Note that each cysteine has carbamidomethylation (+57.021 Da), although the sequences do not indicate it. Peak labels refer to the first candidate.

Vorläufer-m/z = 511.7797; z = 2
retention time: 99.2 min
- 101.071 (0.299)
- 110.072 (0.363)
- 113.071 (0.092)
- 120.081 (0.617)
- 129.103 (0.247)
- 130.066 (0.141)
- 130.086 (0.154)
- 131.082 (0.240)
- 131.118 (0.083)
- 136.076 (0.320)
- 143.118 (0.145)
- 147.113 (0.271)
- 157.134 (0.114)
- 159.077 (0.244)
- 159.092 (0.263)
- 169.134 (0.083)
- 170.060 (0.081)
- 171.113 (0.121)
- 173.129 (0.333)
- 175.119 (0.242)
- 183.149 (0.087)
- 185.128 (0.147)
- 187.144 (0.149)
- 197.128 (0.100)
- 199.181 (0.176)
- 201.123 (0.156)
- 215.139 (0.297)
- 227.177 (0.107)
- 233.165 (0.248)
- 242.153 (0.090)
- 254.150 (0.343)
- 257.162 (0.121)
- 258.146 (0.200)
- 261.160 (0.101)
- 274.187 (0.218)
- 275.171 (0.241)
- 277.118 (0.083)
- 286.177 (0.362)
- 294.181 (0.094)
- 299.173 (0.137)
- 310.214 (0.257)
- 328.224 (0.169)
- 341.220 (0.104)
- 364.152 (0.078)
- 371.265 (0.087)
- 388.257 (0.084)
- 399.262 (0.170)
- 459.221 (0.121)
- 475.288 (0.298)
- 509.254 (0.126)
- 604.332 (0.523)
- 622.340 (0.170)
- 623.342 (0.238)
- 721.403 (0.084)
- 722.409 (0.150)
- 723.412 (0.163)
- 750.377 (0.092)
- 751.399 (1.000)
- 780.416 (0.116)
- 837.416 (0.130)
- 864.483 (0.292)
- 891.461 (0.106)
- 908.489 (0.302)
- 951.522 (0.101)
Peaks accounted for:
  147.113 y1 +K
  275.171 y2 +Q
  388.257 y3 +I
  475.288 y4 +S
  604.332 y5 +E
  751.399 y6 +F
  864.483 y7 +L
  951.522 y8 +S
  159.077 b2 +AS
  129.103 y1-18
  130.086 y1-17
  257.162 y2-18
  258.146 y2-17
  254.150 b3-18
  131.082 a2
  364.152 int(FES)
  101.071 imm. Q
  120.081 imm. F
Top hit: ASLFESIQK [confident, 99%]
Mods: none
Molecular formula: C46H75N11O15
Theoretical neutral mass: 1021.5444 Da
Matched intensity: 42%
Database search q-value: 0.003
Protein match: Cullin associated and neddylation dissociated 2 (putative) (CAND2, E1BVC2)
Residues: 1215-1223
Neutral mass: 1021.545 Da
Stretches of unproven order: none

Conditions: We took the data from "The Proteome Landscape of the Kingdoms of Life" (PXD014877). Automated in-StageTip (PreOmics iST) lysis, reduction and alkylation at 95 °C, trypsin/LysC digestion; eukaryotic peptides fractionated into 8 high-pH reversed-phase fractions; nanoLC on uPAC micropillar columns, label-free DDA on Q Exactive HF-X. Sample details: organism: Gallus gallus; fraction: high-pH fraction 7. Peptides were generated by digestion with trypsin. Ions fragmented via HCD.